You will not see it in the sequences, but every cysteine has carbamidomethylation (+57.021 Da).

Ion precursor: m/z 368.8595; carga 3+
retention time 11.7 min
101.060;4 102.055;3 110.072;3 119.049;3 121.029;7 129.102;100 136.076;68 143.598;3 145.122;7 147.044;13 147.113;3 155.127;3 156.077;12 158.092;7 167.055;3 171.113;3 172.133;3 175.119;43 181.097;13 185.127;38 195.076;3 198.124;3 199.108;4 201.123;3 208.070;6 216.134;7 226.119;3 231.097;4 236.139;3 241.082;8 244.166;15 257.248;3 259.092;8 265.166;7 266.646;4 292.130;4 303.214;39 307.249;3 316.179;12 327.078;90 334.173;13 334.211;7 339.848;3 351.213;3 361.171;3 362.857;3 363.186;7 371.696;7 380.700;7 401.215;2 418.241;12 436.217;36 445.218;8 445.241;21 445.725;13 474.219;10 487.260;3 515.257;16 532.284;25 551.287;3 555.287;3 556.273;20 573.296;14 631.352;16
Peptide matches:
* SKEEVNDKR	secure
Modifications: none
Molecular formula: C44H77N15O18
Calculated mass: 1103.5571 Da
Precursor error: -0.4 ppm
Bonds covered: 8 of 8
Protein: Polycomb complex protein BMI-1 (BMI1, P35226)
Residues: 154-162
Taxon: Homo sapiens
Neutral mass: 1103.557 Da
Order taken from the database: none
Explained peaks:
y1 +R	175.119
y2 +K	303.214
y3 +D	418.241
y4 +N	532.284
y4^2	266.646
y5 +V	631.352
y5^2	316.179
y6^2 +E	380.700
y7^2 +E	445.218
y8^3 +K	339.848
b2 +SK	216.134
b4 +EE	474.219
y1-NH3	158.092
y2-NH3^2	143.598
y3-NH3	401.215
y4-NH3	515.257
y6-H2O^2	371.696
y7-H2O^2	436.217
b2-H2O	198.124
b2-NH3	199.108
precursor-H2O^3	362.857
precursor-NH3^3	363.186
E immonium	102.055

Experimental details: The biological material was derived from Homo sapiens. The study compares tyrosine phosphorylation signaling triggered by the related cytokines IL-2 and IL-15 in leukemic CD4+ T-cells. Triple SILAC-labelled Kit225 cells were left unstimulated, or stimulated with IL-2 or IL-15 for 5 min, then combined 1:1:1. Phosphotyrosine proteins were immunoprecipitated and gel-fractionated, with or without TiO2 phosphopeptide enrichment, in two biological replicates. The sample: strain: Kit225; material: T-cells; silac mix: unstimulated (light), IL-2 5 min (medium), IL-15 5 min (heavy); method: triple SILAC, Q Exactive; extract: phosphotyrosine immunoprecipitation. Digestion protease: trypsin. The technique used to fragment the peptides was HCD.